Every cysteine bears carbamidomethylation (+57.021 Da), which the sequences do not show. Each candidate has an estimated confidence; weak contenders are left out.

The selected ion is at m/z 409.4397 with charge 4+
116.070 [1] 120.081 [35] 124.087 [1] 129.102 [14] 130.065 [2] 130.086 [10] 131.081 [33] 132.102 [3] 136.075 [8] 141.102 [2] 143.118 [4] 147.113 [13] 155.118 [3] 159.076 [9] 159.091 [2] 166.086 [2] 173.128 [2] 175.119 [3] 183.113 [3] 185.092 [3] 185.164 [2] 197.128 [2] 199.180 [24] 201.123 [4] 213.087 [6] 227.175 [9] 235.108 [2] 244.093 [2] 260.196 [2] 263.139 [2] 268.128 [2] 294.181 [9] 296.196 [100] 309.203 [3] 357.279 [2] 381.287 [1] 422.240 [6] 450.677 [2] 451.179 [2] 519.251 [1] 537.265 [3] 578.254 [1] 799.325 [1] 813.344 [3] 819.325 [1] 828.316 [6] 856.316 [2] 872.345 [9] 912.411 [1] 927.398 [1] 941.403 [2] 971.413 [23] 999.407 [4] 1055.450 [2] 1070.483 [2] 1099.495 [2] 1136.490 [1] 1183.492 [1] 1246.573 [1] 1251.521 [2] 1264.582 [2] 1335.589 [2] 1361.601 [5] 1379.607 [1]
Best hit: unknown

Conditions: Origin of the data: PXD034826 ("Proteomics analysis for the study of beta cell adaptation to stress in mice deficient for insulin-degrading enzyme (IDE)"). Taxonomy: Mus musculus. The study asks how deficiency of insulin-degrading enzyme (IDE) affects protein homeostasis and the unfolded protein response in pancreatic beta cells. Islets from three IDE knockout and three wild-type non-obese diabetic (NOD) mice were compared by label-free proteomics, each sample injected three times. Proteins were subjected to digestion with trypsin. Which instrument? timsTOF. The peak lists were processed by MaxQuant, which moves fragments of known charge to their 1+ m/z.